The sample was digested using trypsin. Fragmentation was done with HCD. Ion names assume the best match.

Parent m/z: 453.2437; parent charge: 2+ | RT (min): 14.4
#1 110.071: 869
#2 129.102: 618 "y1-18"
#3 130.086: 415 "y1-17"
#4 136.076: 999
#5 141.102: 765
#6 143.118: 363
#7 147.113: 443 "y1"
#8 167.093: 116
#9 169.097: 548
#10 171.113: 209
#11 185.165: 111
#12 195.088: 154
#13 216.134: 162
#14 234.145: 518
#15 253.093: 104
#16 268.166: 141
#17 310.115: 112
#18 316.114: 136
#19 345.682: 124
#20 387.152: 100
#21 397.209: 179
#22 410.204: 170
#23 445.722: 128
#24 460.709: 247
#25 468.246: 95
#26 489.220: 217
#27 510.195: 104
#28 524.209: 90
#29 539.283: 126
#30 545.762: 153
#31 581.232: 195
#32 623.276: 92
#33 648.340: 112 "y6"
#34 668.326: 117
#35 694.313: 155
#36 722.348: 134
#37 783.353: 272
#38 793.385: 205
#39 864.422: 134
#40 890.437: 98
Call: TGVMEAAVK, 0.60